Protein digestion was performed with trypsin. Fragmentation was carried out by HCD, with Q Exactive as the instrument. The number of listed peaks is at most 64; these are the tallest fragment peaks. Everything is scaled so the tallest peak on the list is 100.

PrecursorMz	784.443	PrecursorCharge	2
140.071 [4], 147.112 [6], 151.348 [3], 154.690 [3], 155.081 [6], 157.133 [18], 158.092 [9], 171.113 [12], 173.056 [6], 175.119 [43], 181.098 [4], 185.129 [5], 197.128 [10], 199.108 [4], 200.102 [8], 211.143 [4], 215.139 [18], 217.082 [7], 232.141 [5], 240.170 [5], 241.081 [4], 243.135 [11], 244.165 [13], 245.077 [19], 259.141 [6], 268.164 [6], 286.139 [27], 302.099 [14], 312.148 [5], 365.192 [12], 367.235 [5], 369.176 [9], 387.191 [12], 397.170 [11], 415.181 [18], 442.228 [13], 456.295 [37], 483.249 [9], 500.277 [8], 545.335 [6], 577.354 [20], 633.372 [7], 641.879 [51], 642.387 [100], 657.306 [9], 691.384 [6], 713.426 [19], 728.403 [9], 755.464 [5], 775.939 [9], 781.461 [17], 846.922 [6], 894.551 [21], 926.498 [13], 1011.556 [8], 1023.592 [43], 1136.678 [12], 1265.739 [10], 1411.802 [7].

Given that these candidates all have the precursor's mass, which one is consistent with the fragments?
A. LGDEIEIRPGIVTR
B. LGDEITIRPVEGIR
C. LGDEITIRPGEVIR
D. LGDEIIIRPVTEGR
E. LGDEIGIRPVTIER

A, that is, LGDEIEIRPGIVTR. Counting the matched b and y ions gives 11 for A, 6 for B, 6 for C, 7 for D and 6 for E.

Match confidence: secure
Identified fragments: 175.119: y_1+, 545.335: y_5+, 642.387: y_6+, 456.295: y_8++, 577.354: y_10++, 641.879: y_11++, 171.113: b_2+, 286.139: b_3+, 415.181: b_4+, 657.306: b_6+, 926.498: b_8+, 158.092: y_1-NH3+, 259.141: y_2-NH3+, 781.461: y_7-NH3+, 894.551: y_8-NH3+, 1023.592: y_9-NH3+, 1136.678: y_10-NH3+, 1265.739: y_11-NH3+, 633.372: y_11-NH3++, 397.170: b_4-H2O+, 775.939: precursor-NH3++, 155.081: int. PG, 173.056: int. GD, 215.139: int. EI-CO, 217.082: int. DE-CO, 243.135: int. EI, 245.077: int. DE, 268.164: int. PGI, 302.099: int. GDE, 367.235: int. PGIV